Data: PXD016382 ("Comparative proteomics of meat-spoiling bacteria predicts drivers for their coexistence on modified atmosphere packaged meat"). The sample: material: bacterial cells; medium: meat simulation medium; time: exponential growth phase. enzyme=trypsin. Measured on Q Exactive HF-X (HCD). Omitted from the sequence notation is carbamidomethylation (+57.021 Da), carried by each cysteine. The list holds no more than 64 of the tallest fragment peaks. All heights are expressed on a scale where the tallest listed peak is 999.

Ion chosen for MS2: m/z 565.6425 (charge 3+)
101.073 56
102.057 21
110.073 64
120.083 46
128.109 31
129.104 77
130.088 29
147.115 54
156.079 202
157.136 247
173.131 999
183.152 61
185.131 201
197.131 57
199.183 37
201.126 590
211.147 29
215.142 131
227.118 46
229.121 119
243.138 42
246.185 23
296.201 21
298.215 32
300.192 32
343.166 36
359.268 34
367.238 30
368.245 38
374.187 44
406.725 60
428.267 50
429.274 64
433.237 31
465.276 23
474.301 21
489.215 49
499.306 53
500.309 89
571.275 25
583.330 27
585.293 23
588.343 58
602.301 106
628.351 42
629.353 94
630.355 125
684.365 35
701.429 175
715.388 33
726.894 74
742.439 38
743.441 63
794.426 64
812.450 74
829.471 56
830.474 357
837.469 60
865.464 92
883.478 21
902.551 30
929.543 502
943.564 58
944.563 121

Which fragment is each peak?
mz,ion
156.079,y1 +H
227.118,y2 +A
374.187,y3 +F
489.215,y4 +D
602.301,y5 +L
715.388,y6 +I
726.894,y13++
243.138,b2 +EL
406.725,b7++
883.478,b8 +A
583.330,b5-H2O
794.426,b7-H2O
865.464,b8-H2O
433.237,b8-H2O++
102.057,a1
215.142,a2
110.073,H immonium
120.083,F immonium

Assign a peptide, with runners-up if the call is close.
ELTTRPNAPILDFAH
Match probability: 99%

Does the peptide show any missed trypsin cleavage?
The peptide contains none.

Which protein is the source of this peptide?
Pyruvate formate-lyase-activating enzyme (pflA, A0A1D2L398, Brochothrix thermosphacta), residues 147 to 161.